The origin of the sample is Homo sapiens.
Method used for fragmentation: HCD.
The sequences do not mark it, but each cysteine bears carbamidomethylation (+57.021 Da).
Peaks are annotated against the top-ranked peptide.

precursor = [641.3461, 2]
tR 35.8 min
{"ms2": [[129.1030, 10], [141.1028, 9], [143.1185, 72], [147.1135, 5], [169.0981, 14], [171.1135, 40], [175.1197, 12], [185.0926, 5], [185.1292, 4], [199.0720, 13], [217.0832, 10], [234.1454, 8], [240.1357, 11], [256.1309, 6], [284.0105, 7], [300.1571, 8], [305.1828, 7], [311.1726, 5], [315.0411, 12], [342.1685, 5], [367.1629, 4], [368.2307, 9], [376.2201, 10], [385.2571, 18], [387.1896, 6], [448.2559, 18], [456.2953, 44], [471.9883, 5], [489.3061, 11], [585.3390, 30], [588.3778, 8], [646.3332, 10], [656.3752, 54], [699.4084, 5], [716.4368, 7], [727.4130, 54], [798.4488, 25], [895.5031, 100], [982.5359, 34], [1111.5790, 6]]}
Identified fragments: 141.1028 = PA-CO internal, 143.1185 = a2, 169.0981 = PA internal, 171.1135 = b2, 175.1197 = y1, 185.0926 = SP internal, 199.0720 = ES-H2O internal, 217.0832 = ES internal, 240.1357 = PAA internal, 256.1309 = SPA internal, 300.1571 = b3, 311.1726 = PAAA internal, 368.2307 = y3-NH3, 385.2571 = y3, 387.1896 = b4, 448.2559 = y9²⁺, 456.2953 = y4, 585.3390 = y5, 656.3752 = y6, 727.4130 = y7, 798.4488 = y8, 895.5031 = y9, 982.5359 = y10, 1111.5790 = y11
Peptide: GLESPAAAEAPLR
Posterior probability: 0.99
Competing matches: none
Molecular formula: C55H92N16O19 | Mass error: +4.0 ppm | Matched intensity: 83% | Cleavages seen: 10 of 12 | Organism: Homo sapiens | Neutral mass: 1280.678 Da | Order not fixed by the main ion series: G1-L2, P11-L12